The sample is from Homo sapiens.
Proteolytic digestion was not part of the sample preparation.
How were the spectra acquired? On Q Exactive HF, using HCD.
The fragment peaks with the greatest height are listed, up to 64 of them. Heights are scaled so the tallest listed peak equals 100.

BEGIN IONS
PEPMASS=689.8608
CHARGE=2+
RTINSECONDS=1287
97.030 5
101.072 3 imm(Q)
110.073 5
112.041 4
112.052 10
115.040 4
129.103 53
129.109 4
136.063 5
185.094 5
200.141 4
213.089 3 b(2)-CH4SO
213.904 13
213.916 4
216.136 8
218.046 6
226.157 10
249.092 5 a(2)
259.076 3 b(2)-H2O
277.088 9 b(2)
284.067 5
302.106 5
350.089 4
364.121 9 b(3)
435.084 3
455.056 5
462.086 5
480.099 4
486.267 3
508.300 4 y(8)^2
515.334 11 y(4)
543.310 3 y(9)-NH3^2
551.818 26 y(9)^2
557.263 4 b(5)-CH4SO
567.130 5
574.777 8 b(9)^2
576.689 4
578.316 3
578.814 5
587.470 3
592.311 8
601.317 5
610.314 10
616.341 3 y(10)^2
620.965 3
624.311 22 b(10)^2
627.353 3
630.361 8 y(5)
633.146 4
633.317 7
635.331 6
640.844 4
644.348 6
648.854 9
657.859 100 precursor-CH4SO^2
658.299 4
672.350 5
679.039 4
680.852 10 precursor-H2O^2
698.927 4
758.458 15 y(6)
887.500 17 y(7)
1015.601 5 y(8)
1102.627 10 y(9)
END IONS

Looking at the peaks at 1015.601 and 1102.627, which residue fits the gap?
They sit 87.026 apart, and that matches serine (S) (residue mass 87.032).

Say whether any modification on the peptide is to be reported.
Yes, modified as follows: oxidation on M1.

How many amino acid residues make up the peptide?
The peptide has 11 residues.

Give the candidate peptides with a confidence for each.
M(+15.99)ESKEKDRQVL (secure)

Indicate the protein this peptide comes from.
Squalene synthase (FDFT1, P37268), residues 112 to 122.

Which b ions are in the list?
b2, b3, b9 and b10.

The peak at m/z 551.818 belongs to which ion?
At m/z 551.818: y(9)^2, corresponding to the last 9 residues (SKEKDRQVL), charge 2+.